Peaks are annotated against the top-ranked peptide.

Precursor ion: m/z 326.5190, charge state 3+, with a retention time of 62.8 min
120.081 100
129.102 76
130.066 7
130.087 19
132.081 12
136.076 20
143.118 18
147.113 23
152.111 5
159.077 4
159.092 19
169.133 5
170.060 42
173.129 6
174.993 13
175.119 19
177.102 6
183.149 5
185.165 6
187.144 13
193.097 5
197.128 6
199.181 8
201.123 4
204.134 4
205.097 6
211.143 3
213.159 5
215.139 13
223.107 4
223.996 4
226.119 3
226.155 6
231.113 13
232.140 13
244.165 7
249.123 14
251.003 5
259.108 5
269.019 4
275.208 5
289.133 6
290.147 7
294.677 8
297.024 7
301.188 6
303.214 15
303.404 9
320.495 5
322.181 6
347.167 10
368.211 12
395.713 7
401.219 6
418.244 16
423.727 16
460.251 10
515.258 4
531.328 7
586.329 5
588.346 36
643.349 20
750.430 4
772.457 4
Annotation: 147.113 -> y1; 303.214 -> y2; 152.111 -> y2++; 418.244 -> y3; 531.328 -> y4; 588.346 -> y5; 294.677 -> y5++; 368.211 -> y6++; 129.102 -> y1-H2O; 130.087 -> y1-NH3; 401.219 -> y3-NH3; 423.727 -> y7-H2O++; 215.139 -> a2; 120.081 -> imm(F)
Possible identities: {"IEFGIDRK": "confident"}
Formula: C44H72N12O13
Theoretical neutral mass: 976.5342 Da
Share of listed intensity explained: 45%
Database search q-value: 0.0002
Source protein: Multifunctional protein ADE2 (AIRC, A0A2B4RQJ5)
Position in protein: 197-204
Residues whose order the peaks leave open: I1-E2

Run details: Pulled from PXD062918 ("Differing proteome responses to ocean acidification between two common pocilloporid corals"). The sample was obtained from Stylophora pistillata. The study asks how two pocilloporid corals, Stylophora pistillata and Pocillopora damicornis, adjust their proteomes to ocean acidification. Colonies were kept for about two months in seawater at control (~480 ppm), moderate (~940 ppm) or high (~2800 ppm) pCO2, and whole-body tissue was analysed by label-free quantitative proteomics with three or more replicates per species and treatment. Conditions of this sample: material: whole body tissue; treatment: seawater pCO2 ~480 ppm (control); time: 62 days; medium: seawater at 28 C; method: Q Exactive HF, label-free. Cleavage enzyme: trypsin. Fragmented by HCD.